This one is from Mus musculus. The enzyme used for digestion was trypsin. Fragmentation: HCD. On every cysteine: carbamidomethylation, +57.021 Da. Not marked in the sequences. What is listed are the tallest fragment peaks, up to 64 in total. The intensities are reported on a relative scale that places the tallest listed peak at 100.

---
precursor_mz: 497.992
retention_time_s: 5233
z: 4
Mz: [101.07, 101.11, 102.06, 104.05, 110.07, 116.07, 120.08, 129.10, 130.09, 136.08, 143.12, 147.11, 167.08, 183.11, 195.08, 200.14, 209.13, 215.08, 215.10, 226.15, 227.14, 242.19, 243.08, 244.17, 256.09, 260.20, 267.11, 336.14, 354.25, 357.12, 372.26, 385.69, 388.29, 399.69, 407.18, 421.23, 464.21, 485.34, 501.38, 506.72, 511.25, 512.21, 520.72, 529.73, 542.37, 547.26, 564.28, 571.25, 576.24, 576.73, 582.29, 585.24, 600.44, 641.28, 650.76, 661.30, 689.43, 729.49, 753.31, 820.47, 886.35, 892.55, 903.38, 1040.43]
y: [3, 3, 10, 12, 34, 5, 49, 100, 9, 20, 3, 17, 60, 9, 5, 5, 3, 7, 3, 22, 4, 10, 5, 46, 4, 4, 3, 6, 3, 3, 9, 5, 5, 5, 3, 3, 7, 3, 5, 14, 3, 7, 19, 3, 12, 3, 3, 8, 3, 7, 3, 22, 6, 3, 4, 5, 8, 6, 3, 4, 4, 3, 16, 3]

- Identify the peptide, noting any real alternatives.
  [-17.0265]-QMNQRFDHEMFGLKPK (confidence 0.99)

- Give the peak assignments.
  147.11 [y1]; 244.17 [y2]; 372.26 [y3]; 485.34 [y4]; 542.37 [y5]; 689.43 [y6]; 820.47 [y7]; 243.08 [b2]; 357.12 [b3]; 641.28 [b5]; 903.38 [b7]; 1040.43 [b8]; 520.72 [b8^2+]; 585.24 [b9^2+]; 650.76 [b10^2+]; 129.10 [y1-H2O]; 130.09 [y1-NH3]; 226.15 [y2-H2O]; 227.14 [y2-NH3]; 354.25 [y3-H2O]; 886.35 [b7-NH3]; 512.21 [b8-NH3^2+]; 576.24 [b9-H2O^2+]; 576.73 [b9-NH3^2+]; 215.08 [a2]; 242.19 [internal LK]; 267.11 [internal HE]; 336.14 [internal MFG]; 547.26 [internal QRFD]; 101.07 [Q immonium]; 101.11 [K immonium]; 102.06 [E immonium]; 104.05 [M immonium]; 110.07 [H immonium]; 120.08 [F immonium]

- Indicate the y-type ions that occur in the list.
  y1, y2, y3, y4, y5, y6 and y7.

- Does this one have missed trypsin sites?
  The count is 1, after R5.

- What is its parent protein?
  Flavin-containing monooxygenase 5 (Fmo5, P97872), residues 260 to 275.

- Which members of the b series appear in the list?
  b2, b3, b5, b7, b8, b9 and b10.